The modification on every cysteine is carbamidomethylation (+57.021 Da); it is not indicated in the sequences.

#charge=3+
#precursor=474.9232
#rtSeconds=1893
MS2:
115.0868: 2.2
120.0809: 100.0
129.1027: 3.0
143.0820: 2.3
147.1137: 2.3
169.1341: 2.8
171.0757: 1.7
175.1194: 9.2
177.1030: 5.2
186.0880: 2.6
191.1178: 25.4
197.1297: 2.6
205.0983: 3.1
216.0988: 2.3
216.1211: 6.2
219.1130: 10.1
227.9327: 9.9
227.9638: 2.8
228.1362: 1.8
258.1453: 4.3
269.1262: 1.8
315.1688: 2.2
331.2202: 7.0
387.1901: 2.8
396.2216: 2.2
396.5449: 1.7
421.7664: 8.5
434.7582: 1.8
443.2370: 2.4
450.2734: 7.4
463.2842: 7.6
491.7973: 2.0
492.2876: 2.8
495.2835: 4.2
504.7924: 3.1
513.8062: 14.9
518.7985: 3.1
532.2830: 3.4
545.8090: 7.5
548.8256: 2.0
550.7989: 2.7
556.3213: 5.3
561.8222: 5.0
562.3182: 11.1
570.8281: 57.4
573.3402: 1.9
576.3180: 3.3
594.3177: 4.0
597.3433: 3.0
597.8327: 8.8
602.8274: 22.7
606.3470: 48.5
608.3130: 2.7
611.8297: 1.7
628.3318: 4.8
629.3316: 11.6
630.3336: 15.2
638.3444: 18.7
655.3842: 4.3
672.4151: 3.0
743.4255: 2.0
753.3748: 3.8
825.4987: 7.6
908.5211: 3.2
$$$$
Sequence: FANTM(ox)GLVIERR (99%)
PTMs: oxidation on M5
Chemical formula: C61H103N19O18S
Calculated mass: 1421.7449 Da
Error: +2.0 ppm
Bond coverage: 9 of 11
Neutral mass: 1421.748 Da
Residues whose order the peaks leave open: G6-L7, I9-E10
Assigned peaks:
y_1 175.1194
y_2 331.2202
y_4 573.3402
y_5 672.4151
y_7^2 421.7664
y_8^2 495.2835
y_9^2 545.8090
y_10^2 602.8274
y_11^2 638.3444
b_2 219.1130
y_3-NH3 443.2370
y_4-NH3 556.3213
y_5-NH3 655.3842
y_7-NH3 825.4987
y_8-CH4SO^2 463.2842
y_9-CH4SO^2 513.8062
y_10-CH4SO^2 570.8281
y_10-NH3^2 594.3177
y_11-CH4SO^2 606.3470
a_2 191.1178
int(AN) 186.0880
int(NT) 216.0988
imm. F 120.0809

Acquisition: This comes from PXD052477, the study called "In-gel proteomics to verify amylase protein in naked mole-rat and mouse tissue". Species listed for the study: Mus musculus and Heterocephalus glaber. Recorded for this sample: extract: in-gel tryptic digest. Cleaved with trypsin. Acquired on Orbitrap Exploris 480 with HCD.